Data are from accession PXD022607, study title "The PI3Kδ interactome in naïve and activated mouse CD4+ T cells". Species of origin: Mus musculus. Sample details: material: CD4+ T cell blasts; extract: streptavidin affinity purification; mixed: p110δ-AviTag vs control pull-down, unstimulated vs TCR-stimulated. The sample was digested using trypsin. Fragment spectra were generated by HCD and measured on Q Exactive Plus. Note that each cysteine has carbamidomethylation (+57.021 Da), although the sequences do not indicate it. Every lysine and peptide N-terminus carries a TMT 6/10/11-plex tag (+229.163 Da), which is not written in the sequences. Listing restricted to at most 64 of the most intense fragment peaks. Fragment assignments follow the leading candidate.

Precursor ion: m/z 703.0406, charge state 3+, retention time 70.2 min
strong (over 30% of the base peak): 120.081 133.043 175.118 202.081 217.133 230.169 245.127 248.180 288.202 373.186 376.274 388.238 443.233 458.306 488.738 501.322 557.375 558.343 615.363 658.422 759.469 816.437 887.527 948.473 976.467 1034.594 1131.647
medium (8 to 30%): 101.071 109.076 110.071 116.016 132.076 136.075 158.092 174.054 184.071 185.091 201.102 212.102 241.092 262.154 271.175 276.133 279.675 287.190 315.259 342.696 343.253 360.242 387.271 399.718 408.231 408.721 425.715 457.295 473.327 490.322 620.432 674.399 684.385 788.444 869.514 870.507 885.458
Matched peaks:
immonium Q	101.071
immonium F	120.081
immonium C(cam)	133.043
y1-NH3	158.092
y1	175.118
int SN-H2O	184.071
int SN	202.081
int PF-CO	217.133
tag ion	230.169
int PF	245.127
y2-NH3	271.175
int FQ	276.133
b1	287.190
y2	288.202
a2	360.242
int PFQ	373.186
y3	387.271
b2	388.238
y4	458.306
a3	473.327
b3	501.322
y5	557.375
b4	558.343
b5	615.363
y6	658.422
b6-H2O	684.385
y7	759.469
a7	788.444
b7	816.437
y8-H2O	869.514
y8-NH3	870.507
y8	887.527
a8	948.473
b8	976.467
y9	1034.594
y10	1131.647
ID: GTLGGSNCPFQTTVAVLR (0.99)
Mods: only the fixed ones | Mass error: -4.5 ppm | Bond coverage: 16 of 17 | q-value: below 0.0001 | Protein: Heme oxygenase 2 (Hmox2, O70252) | Residues: 274-291 | Protein's organism: Mus musculus | Measured neutral mass: 2106.100 Da